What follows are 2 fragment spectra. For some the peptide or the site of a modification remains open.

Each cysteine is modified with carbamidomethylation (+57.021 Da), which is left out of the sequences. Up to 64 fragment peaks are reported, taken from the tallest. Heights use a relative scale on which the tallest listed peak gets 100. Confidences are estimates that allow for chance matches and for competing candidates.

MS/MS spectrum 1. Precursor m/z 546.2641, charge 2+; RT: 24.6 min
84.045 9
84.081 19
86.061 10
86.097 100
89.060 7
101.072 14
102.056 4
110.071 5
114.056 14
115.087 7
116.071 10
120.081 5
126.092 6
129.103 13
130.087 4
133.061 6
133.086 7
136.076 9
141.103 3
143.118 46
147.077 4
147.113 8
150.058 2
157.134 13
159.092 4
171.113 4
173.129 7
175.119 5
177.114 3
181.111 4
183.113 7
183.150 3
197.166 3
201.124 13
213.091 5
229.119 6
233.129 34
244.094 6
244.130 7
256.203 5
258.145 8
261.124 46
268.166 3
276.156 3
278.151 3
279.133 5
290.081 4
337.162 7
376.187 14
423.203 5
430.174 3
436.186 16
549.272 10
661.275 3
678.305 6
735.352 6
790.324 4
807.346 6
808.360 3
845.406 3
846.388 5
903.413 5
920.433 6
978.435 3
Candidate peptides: {"LDQWLCEK": "99%"}
PTMs: only the fixed ones
Molecular formula: C48H74N12O15S
Backbone bonds with an ion: 7 of 7
Protein match: Alpha-lactalbumin (LALBA, P00711)
Protein's organism: Bos taurus
Observed mass: 1090.514 Da
Peak labels:
84.045 9 imm E-H2O
84.081 19 imm K-NH3
86.061 10 ?
86.097 100 imm L/I
89.060 7 ?
101.072 14 imm Q
102.056 4 imm E
110.071 5 ?
114.056 14 ?
115.087 7 ?
116.071 10 ?
120.081 5 ?
126.092 6 ?
129.103 13 y1-H2O
130.087 4 y1-NH3
133.061 6 ?
133.086 7 ?
136.076 9 ?
141.103 3 ?
143.118 46 ?
147.077 4 ?
147.113 8 y1
150.058 2 ?
157.134 13 ?
159.092 4 imm W
171.113 4 ?
173.129 7 ?
175.119 5 ?
177.114 3 ?
181.111 4 ?
183.113 7 ?
183.150 3 ?
197.166 3 ?
201.124 13 a2
213.091 5 ?
229.119 6 b2
233.129 34 ?
244.094 6 ?
244.130 7 ?
256.203 5 ?
258.145 8 y2-H2O
261.124 46 ?
268.166 3 ?
276.156 3 y2
278.151 3 ?
279.133 5 ?
290.081 4 ?
337.162 7 ?
376.187 14 ?
423.203 5 y6-H2O++
430.174 3 internal-DQW
436.186 16 y3
549.272 10 y4
661.275 3 ?
678.305 6 ?
735.352 6 y5
790.324 4 ?
807.346 6 ?
808.360 3 ?
845.406 3 y6-H2O
846.388 5 y6-NH3
903.413 5 ?
920.433 6 ?
978.435 3 y7

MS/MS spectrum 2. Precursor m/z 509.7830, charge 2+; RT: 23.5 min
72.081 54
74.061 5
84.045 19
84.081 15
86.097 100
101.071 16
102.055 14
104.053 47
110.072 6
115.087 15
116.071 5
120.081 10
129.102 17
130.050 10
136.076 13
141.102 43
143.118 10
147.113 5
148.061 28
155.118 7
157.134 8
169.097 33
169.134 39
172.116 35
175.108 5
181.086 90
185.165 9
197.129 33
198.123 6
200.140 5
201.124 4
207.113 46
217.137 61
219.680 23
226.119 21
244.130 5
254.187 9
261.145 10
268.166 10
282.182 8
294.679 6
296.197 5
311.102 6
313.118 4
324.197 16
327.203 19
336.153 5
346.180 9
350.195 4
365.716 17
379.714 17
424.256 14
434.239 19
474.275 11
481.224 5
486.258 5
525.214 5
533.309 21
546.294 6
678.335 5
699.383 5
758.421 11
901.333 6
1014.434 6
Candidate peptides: unknown
Observed mass: 1017.551 Da

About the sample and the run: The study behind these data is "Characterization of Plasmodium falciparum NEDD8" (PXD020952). This one is from Plasmodium falciparum D10. Sample conditions: strain: D10; material: asexual erythrocytic stage parasites (saponin-isolated); genotype: expressing HA-tagged PfNEDD8; treatment: anti-HA immunoprecipitation; medium: RPMI1640-albumax in human erythrocytes; time: asynchronous culture; extract: anti-HA immunoprecipitate, in-gel trypsin digest. Enzyme: trypsin. Instrument: Q Exactive HF (fragmentation by HCD).